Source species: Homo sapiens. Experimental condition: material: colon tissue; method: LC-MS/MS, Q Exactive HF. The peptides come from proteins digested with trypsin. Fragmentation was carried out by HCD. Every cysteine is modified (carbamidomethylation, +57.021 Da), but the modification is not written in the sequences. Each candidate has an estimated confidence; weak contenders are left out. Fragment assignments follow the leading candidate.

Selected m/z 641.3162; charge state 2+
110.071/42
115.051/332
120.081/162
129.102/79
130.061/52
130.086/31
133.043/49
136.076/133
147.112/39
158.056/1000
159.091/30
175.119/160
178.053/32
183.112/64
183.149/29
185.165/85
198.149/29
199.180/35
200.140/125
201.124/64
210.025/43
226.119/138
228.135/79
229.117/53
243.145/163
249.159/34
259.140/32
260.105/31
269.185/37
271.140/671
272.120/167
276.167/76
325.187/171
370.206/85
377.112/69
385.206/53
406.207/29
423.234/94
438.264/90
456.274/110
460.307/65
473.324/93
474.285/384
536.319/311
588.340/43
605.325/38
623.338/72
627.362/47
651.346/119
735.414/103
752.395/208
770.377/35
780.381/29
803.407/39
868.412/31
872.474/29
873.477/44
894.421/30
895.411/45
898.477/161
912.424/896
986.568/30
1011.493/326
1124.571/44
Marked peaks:
m/z 175.119: y1 +R
m/z 276.167: y2 +T
m/z 423.234: y3 +F
m/z 536.319: y4 +L
m/z 651.346: y5 +D
m/z 752.395: y6 +T
m/z 912.424: y7 +C
m/z 1011.493: y8 +V
m/z 1124.571: y9 +L
m/z 158.056: b1 +[+43.0058]-N
m/z 271.140: b2 +L
m/z 370.206: b3 +V
m/z 259.140: y2-NH3
m/z 406.207: y3-NH3
m/z 894.421: y7-H2O
m/z 130.061: a1
m/z 243.145: a2
m/z 201.124: int DL-CO
m/z 229.117: int DL
m/z 260.105: int VC
m/z 377.112: int CTD
m/z 120.081: F immonium
m/z 133.043: C(cam) immonium
Candidate: [+43.0058]-NLVCTDLFTR [confident, 99%]
Modified residues: carbamylation on the N-terminus
Chemical formula: C54H88N16O18S
Calculated monoisotopic mass: 1280.6183 Da
Intensity explained: 59%
Backbone bonds with an ion: 9 of 9
Source protein: Probable ATP-dependent RNA helicase DDX6 (DDX6, P26196)
Protein positions: 387-396
Taxon: Homo sapiens
Neutral mass: 1280.618 Da